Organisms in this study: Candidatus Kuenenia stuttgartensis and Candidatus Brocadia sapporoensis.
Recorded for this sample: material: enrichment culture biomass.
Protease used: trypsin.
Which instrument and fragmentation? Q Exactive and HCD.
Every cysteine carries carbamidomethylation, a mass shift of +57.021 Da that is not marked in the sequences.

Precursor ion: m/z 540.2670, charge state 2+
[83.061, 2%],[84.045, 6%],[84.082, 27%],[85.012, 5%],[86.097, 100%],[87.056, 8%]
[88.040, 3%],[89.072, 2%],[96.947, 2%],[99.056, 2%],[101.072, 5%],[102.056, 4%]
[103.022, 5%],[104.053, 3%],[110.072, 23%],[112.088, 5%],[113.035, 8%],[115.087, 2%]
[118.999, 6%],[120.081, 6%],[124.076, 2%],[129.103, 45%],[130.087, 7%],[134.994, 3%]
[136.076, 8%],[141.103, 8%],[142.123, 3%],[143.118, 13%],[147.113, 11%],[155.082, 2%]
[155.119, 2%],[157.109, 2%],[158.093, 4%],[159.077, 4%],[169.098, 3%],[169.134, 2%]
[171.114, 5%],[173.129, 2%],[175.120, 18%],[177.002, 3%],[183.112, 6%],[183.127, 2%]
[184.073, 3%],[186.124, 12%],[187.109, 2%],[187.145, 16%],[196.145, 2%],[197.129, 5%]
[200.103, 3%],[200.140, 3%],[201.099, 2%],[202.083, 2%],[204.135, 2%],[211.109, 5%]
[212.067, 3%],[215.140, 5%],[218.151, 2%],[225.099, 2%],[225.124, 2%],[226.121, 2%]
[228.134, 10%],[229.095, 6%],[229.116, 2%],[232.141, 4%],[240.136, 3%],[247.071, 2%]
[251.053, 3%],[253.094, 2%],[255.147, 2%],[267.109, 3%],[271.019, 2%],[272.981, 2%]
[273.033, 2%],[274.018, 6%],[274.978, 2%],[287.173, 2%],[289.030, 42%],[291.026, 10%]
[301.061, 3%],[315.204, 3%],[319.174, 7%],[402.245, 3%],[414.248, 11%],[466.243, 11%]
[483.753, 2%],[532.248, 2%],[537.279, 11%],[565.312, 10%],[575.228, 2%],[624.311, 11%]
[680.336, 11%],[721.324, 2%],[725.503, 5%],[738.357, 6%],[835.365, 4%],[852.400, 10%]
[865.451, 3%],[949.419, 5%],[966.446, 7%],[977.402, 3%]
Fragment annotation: 175.12 (y1+), 232.14 (y2+), 319.17 (y3+), 466.24 (y4+), 537.28 (y5+), 624.31 (y6+), 738.36 (y7+), 852.40 (y8+), 966.45 (y9+), 228.13 (b2+), 157.11 (y1-H2O+), 158.09 (y1-NH3+), 721.32 (y7-NH3+), 835.37 (y8-NH3+), 949.42 (y9-NH3+), 211.11 (b2-NH3+), 200.14 (a2+), 86.10 (immonium L/I), 87.06 (immonium N), 112.09 (immonium R-NH3), 120.08 (immonium F)
Sequences that fit:
1. INNNSAFSGR, 99%
PTMs: none
Elemental formula: C44H70N16O16
Calculated mass: 1078.5156 Da
Mass error: +3.6 ppm
Cleavages seen: 9 of 9
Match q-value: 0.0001
Measured neutral mass: 1078.519 Da
Residues whose order the peaks leave open: none